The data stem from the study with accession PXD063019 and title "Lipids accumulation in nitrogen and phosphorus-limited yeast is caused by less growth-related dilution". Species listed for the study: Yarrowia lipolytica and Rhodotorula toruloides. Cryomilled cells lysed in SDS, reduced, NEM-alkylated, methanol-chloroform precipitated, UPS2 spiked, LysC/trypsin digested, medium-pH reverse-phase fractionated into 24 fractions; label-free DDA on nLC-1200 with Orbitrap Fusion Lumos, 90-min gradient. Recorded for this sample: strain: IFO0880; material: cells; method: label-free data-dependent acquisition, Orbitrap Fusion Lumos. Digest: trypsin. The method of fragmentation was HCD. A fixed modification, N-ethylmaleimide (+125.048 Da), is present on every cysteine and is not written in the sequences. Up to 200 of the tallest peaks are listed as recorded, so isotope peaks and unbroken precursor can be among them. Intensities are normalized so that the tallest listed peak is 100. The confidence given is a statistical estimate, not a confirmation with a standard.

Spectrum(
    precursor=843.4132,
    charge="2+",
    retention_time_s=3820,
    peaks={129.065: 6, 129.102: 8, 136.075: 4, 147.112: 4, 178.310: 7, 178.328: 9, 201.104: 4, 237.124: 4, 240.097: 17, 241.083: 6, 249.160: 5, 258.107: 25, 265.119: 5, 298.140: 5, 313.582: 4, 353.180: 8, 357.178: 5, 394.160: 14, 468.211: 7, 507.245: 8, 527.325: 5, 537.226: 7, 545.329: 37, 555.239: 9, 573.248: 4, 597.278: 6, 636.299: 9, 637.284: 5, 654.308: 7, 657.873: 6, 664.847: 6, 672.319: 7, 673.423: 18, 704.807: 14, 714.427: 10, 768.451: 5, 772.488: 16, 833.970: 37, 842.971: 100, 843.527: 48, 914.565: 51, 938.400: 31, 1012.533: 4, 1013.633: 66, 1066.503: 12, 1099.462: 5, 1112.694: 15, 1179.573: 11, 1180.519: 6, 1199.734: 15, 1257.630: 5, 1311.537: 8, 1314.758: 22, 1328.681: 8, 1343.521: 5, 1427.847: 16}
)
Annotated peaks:
- 938.400: y8
- 394.160: b3
- 1066.503: y9
- 1179.573: y10
- 507.245: b4
- 597.278: y5
- 265.119: b2
- 136.075: imm Y
- 237.124: a2
Proposed peptides:
  TYEILKPEDFGMSR (0.90)
Modifications: none
Chemical formula: C75H116N18O24S
Calculated mass: 1684.8131 Da
Cleavages seen: 6 of 13
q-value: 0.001